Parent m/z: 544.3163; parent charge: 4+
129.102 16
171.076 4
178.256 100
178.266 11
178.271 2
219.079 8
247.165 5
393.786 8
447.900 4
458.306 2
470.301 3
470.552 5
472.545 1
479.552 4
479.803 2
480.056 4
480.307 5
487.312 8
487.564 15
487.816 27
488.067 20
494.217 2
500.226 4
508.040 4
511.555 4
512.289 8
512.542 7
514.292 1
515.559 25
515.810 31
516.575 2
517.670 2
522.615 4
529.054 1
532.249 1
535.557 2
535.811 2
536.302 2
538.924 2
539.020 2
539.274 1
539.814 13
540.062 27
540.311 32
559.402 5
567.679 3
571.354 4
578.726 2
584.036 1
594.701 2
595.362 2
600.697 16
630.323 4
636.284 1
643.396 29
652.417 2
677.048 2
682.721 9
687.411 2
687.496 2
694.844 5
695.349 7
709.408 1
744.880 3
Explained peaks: 559.402 = y4, 687.496 = y5 +K, 393.786 = y6++ +V, 458.306 = y7++ +E, 571.354 = y9++ +PE, 567.679 = y14+++, 600.697 = y15+++ +V, 643.396 = y16+++ +K, 515.559 = y17++++ +M, 630.323 = b11++, 694.844 = b12++ +E, 129.102 = y1-H2O, 219.079 = a2, 539.814 = precursor-H2O++++, 540.062 = precursor-NH3++++, 515.810 = y17++++ isotope, 540.311 = precursor-NH3++++ isotope, 695.349 = b12++ isotope
Shortlist:
1. DMKVRKSSTPEEVKKRKK: 90%
Precursor error: -0.2 ppm
Bond coverage: 9 of 17
From protein: Cofilin-1 (CFL1, P23528)
Location: 17-34
Precursor neutral mass: 2173.236 Da
Residues whose order the peaks leave open: R5-T9, P10-E11, K15-K18

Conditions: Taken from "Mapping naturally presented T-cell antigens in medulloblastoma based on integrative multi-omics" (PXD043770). Source species: Homo sapiens. Recorded for this sample: material: brain tumor tissue; clinical group: medulloblastoma; extract: HLA class II immunoprecipitation (Tü39 and L243). Note that the peptides were measured with no protease digestion. Instrument and fragmentation method: Orbitrap Fusion Lumos, HCD.